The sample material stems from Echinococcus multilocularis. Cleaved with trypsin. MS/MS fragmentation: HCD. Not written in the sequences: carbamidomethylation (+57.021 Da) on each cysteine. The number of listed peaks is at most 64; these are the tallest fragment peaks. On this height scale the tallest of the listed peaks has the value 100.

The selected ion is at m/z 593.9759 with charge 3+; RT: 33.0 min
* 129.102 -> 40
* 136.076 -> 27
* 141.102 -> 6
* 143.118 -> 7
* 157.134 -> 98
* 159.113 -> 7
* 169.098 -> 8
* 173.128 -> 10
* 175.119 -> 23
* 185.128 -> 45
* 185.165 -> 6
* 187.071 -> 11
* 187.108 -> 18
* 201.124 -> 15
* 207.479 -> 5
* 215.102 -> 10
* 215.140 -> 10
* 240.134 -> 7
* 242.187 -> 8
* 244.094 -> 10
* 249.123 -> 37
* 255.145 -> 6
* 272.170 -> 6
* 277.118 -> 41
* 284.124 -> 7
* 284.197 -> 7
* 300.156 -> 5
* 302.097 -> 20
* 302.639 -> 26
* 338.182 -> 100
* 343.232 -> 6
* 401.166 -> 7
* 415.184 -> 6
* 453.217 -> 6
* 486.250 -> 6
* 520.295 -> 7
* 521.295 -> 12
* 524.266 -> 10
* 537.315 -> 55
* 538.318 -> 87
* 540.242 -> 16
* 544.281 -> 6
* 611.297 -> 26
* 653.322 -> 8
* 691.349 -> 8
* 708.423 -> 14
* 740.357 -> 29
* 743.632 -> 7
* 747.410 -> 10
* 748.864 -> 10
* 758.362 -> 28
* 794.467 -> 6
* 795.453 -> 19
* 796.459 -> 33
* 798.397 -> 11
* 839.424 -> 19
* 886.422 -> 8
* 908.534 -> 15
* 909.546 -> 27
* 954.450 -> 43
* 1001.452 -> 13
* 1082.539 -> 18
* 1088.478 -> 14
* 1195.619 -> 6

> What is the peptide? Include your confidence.
ALVDGELKDVSLSDYR
Reliability: secure, 99%

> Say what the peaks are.
136.076: imm Y, 157.134: a2, 175.119: y1, 185.128: b2, 284.197: b3, 300.156: internal GEL, 302.097: internal DGE, 338.182: y2, 401.166: internal VDGE, 415.184: internal DGEL, 540.242: y4, 653.322: y5, 691.349: y12^2, 740.357: y6, 748.864: y13^2, 798.397: y14^2, 839.424: y7, 954.450: y8, 1082.539: y9, 1195.619: y10
Further peaks fit a co-eluting peptide: VSDQFSAMFR (2+, m/z 594.28): 187.108: b2, 524.266: y4, 611.297: y5, 758.362: y6, 886.422: y7, 1001.452: y8, 1088.478: y9